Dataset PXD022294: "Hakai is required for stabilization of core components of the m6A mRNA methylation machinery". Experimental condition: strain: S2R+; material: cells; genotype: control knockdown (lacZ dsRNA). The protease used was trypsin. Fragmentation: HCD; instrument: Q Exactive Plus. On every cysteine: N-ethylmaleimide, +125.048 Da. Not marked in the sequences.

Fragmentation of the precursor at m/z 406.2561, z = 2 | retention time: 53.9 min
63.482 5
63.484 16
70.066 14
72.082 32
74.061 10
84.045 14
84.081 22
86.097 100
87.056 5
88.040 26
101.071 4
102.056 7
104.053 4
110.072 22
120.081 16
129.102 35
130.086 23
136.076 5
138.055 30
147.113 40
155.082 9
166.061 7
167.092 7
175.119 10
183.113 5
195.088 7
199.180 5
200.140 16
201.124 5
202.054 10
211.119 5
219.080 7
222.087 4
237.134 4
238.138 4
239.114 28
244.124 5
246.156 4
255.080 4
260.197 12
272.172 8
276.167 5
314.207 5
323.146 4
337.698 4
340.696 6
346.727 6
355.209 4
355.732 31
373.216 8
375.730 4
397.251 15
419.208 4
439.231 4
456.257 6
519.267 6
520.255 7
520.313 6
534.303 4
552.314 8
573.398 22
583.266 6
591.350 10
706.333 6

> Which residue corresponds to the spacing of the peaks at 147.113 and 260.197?
The distance between the peaks is 113.084, which fits the residue mass of leucine or isoleucine (L/I), 113.084.

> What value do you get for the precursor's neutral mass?
Mass (neutral) 810.498 Da, computed as (m/z − 1.00728) × 2.

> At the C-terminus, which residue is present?
It is lysine (K).

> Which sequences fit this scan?
THSLLLK, almost certain

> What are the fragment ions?
74.061 -> a1; 84.081 -> imm K-NH3; 86.097 -> imm L/I; 110.072 -> imm H; 129.102 -> y1-H2O; 130.086 -> y1-NH3; 147.113 -> y1; 183.113 -> internal SL-H2O; 201.124 -> internal SL; 211.119 -> a2; 239.114 -> b2; 260.197 -> y2; 314.207 -> internal SLL; 346.727 -> y6-H2O 2+; 355.732 -> y6 2+; 397.251 -> parent-H2O 2+; 439.231 -> b4; 534.303 -> b5-H2O; 552.314 -> b5; 573.398 -> y5

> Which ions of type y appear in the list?
y1, y2, y5 and y6.

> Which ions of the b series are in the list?
b2, b4 and b5.

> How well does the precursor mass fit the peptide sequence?
The deviation from the calculated m/z of 406.2554 is +1.6 ppm.